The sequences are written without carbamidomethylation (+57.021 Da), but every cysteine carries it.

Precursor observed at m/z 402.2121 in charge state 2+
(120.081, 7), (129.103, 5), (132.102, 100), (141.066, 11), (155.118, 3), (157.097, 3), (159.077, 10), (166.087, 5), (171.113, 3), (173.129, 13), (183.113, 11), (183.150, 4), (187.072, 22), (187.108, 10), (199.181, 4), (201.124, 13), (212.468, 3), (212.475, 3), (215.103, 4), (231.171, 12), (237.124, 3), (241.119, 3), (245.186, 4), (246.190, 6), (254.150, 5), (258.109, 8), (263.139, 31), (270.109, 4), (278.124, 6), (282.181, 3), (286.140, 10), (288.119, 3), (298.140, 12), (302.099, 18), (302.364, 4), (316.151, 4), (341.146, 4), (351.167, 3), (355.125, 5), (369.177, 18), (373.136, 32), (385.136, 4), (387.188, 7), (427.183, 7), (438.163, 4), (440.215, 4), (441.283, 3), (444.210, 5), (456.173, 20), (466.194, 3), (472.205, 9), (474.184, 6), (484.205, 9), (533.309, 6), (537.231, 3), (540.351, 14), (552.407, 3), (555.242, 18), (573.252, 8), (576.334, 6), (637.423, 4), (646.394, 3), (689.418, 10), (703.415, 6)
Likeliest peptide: ADADVTVL, 0.98
PTMs: none; Chemical formula: C34H58N8O14; Precursor mass error: +3.0 ppm; Residues whose order the peaks leave open: A1-D2
Ions assigned: y1 (132.102); b4 (373.136); b2 (187.072); int DAD (302.099); b6-18 (555.242); int DVT-18 (298.140); y2 (231.171); a2 (159.077); int ADV (286.140); b5 (472.205); b6 (573.252); b3 (258.109); int ADVT (387.188); a5 (444.210); b4-18 (355.125); int DVT (316.151)

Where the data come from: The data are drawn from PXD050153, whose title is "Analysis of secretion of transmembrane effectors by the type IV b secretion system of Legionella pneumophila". The sample was obtained from Legionella pneumophila. The study asks how transmembrane-domain effectors of Legionella pneumophila are secreted by the type IVb (Dot/Icm) secretion system. Bacterial crude membranes were separated on a sucrose density gradient into 12 fractions, and fractions were analysed by in-gel digestion and LC-MS/MS to profile effector localisation. Some inner membrane samples were urea-extracted before analysis. Digestion of the proteins employed trypsin. How were the spectra acquired? On Q Exactive, using HCD.